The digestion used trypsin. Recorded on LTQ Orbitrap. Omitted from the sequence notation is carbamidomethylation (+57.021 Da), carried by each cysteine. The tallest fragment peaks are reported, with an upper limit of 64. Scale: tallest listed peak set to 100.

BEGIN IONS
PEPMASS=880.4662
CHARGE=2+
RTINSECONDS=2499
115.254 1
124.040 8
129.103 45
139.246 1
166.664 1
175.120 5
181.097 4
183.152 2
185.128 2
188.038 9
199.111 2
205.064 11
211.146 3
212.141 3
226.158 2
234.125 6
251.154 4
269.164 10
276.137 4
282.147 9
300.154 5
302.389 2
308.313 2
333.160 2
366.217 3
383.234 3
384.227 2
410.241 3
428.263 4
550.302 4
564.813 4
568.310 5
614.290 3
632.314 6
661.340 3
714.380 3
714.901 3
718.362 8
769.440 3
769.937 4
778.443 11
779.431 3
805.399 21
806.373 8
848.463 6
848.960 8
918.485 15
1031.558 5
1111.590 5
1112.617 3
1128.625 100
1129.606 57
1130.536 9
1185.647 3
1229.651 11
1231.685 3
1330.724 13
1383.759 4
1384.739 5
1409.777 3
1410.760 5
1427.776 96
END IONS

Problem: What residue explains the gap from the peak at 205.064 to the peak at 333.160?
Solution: The interval measures 128.096 and matches lysine (K), residue mass 128.095.

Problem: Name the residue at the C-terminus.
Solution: R, arginine.

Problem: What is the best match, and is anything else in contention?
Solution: GM(+15.99)KPTTPIISGGMNALR, probability 99%

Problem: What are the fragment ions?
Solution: 175.120 = y1, 661.340 = y6, 718.362 = y7, 805.399 = y8, 918.485 = y9, 1031.558 = y10, 1128.625 = y11, 564.813 = y11++, 1229.651 = y12, 1330.724 = y13, 1427.776 = y14, 714.380 = y14++, 778.443 = y15++, 205.064 = b2, 333.160 = b3, 632.314 = b6, 550.302 = b11++, 1111.590 = y11-NH3, 1409.777 = y14-H2O, 1410.760 = y14-NH3, 769.440 = y15-H2O++, 269.164 = b3-CH4SO, 366.217 = b4-CH4SO, 568.310 = b6-CH4SO, 614.290 = b6-H2O, 848.463 = precursor-CH4SO++, 185.128 = internal AL, 211.146 = internal PI, 276.137 = internal M(+15.99)K, 282.147 = internal PTT-H2O, 300.154 = internal PTT, 769.937 = y15-H2O++ isotope, 848.960 = precursor-CH4SO++ isotope